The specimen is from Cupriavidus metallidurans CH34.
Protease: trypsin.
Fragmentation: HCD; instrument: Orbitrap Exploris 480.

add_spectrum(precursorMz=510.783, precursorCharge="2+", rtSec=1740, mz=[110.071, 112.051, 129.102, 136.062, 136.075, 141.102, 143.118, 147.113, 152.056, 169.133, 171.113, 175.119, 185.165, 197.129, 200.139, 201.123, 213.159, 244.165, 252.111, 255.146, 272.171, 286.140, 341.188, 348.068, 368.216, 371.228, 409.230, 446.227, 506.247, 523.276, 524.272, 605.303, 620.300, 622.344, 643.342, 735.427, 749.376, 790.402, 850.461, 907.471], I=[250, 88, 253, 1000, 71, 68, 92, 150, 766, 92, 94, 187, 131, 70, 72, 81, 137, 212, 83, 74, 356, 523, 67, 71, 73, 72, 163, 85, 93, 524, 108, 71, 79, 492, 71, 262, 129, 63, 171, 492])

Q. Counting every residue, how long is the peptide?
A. 9 amino acid residues.

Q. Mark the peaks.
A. {"y1": 175.119, "y2": 272.171, "y3": 409.230, "y4": 523.276, "y5": 622.344, "y6": 735.427, "y6(2+)": 368.216, "y7": 850.461, "y8": 907.471, "b2": 171.113, "b3": 286.140, "y2-17": 255.146, "y4-17": 506.247, "a2": 143.118, "int. LV-28": 185.165, "int. LV": 213.159, "int. NH": 252.111, "Imm-H": 110.071}

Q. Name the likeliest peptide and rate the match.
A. LGDLVNHPR
Probability correct: 0.99

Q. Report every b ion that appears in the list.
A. b2 and b3.

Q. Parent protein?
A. UDP-glucuronate decarboxylase U (Rmet_4827, Q1LDT7), residues 41 to 49 (not unique: other genes encoding it, 1).